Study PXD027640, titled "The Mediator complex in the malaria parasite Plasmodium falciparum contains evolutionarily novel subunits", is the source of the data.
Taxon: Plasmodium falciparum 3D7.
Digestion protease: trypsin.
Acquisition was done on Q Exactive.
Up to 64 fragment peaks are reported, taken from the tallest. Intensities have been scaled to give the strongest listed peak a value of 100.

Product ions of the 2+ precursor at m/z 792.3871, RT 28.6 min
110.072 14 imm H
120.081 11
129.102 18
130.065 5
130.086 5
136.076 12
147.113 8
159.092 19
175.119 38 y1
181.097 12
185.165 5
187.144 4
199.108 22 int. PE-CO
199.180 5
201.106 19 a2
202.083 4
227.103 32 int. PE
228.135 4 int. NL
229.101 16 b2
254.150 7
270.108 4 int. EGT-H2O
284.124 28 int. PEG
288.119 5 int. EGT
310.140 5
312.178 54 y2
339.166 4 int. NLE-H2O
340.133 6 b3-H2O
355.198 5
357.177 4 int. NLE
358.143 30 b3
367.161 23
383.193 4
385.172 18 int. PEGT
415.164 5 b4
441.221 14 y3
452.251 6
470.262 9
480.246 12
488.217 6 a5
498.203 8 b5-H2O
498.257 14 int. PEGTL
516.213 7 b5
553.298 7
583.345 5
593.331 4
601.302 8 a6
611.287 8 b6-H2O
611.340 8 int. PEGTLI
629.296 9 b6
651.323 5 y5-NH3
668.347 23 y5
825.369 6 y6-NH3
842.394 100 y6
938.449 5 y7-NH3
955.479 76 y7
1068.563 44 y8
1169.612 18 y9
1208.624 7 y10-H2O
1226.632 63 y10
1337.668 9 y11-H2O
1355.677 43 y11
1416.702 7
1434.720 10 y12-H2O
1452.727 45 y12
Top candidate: MPEGTLIC[Propionamide]NLEHR - high, 90%
Modifications: propionamide on C8; Elemental formula: C66H110N20O21S2; Monoisotopic mass: 1582.7596 Da; Error: +0.0 ppm; Bond coverage: 11 of 12; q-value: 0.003; From protein: 60S ribosomal protein L2 (PF3D7_0516900, Q8I3T9); Location: 107-119; Taxon: Plasmodium falciparum; Order not fixed by the main ion series: N9-L10